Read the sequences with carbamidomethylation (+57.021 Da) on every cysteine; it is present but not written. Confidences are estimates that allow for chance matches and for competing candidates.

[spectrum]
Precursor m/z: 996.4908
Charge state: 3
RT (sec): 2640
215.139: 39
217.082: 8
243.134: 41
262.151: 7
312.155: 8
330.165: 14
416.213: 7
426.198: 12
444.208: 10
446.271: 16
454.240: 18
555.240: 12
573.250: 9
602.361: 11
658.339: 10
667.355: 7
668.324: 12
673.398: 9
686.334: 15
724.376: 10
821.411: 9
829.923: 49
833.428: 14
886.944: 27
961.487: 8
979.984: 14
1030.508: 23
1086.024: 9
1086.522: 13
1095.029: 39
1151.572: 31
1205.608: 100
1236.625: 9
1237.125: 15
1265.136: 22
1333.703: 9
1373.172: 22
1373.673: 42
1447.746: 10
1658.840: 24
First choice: IESEGGLIETWNPNNKPFQCAGVALSR, high
PTMs: only the fixed ones
Formula: C130H203N37O42S
Monoisotopic mass: 2986.4607 Da
Precursor error: -3.4 ppm
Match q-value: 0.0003
From protein: Glycinin G1 (GY1, P04776)
Location: 45-71
Taxon: Glycine max
Neutral mass: 2986.451 Da
Order not shown by the fragments: I1-E2, P13-N14, P17-F18, G22-V23, A24-L25, S26-R27
Assigned peaks:
262.151 → y2
446.271 → y4
602.361 → y6
673.398 → y7
833.428 → y8
961.487 → y9
1205.608 → y11
1333.703 → y12
667.355 → y12++
1447.746 → y13
724.376 → y13++
1658.840 → y15
829.923 → y15++
886.944 → y16++
979.984 → y17++
1030.508 → y18++
1095.029 → y19++
1151.572 → y20++
1236.625 → y22++
1265.136 → y23++
1373.172 → y25++
243.134 → b2
330.165 → b3
573.250 → b6
686.334 → b7
821.411 → y15-NH3++
1086.024 → y19-H2O++
1086.522 → y19-NH3++
312.155 → b3-H2O
555.240 → b6-H2O
668.324 → b7-H2O
215.139 → a2
658.339 → a7
217.082 → int ES
454.240 → int PNNK
1237.125 → y22++ iso1
1373.673 → y25++ iso1

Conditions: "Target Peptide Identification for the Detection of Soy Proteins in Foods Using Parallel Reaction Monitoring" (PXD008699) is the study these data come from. The sample was sourced from Glycine max. Conditions of this sample: material: seed (soy ingredient); extract: Tris-HCl urea DTT PVPP buffer, tryptic digest. Protein digestion was performed with trypsin. MS instrument: Q Exactive | fragmentation: HCD.